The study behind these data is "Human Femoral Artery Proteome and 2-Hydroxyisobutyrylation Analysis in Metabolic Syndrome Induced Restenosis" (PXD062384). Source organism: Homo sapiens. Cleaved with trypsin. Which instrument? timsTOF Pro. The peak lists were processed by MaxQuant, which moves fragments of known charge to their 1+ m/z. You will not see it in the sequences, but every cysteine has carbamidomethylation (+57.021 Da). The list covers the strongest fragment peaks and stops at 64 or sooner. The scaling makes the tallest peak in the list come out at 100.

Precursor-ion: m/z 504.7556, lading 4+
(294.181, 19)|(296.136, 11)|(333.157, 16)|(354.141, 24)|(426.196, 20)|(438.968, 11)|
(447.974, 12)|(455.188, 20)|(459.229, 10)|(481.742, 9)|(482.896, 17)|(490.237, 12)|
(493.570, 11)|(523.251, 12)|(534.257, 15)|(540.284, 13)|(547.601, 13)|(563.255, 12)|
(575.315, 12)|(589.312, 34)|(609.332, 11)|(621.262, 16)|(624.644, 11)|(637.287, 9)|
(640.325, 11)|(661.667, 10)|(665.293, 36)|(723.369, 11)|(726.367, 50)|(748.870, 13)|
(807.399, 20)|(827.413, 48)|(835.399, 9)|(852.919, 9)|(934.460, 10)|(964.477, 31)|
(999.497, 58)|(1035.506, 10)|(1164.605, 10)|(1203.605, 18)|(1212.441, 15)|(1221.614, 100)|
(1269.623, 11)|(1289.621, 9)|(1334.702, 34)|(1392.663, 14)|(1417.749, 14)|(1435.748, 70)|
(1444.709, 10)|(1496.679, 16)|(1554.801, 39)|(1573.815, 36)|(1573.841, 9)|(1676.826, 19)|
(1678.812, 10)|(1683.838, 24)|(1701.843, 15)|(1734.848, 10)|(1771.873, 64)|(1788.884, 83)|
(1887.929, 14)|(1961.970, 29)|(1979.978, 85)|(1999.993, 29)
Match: QVSEHTLGTVHTHSAHFK
Posterior probability: 0.99
Mods: none
Molecular formula: C88H134N28O27
Theoretical neutral mass: 2014.9973 Da
Explained intensity: 58%
Residues the ladder does not order: E4-H5, T9-V10, S14-H16, F17-K18
Peaks accounted for: y2 = 294.181, y5 = 589.312, y6 = 726.367, y7 = 827.413, y8 = 964.477, y10 = 1164.605, y11 = 1221.614, y12 = 1334.702, y13 = 1435.748, y15 = 1701.843, y16 = 1788.884, y16(4+) = 447.974, y17 = 1887.929, y11-18 = 1203.605, y13-18 = 1417.749, y14-18 = 1554.801, y15-18 = 1683.838, y16-17 = 1771.873, b4-18 = 426.196, b5-18 = 563.255, b6-17 = 665.293, b8-17 = 835.399, b10-17 = 1035.506, b14-18(2+) = 748.870, b16-18(2+) = 852.919, int. HSA = 296.136, int. SEH = 354.141, int. SEHT = 455.188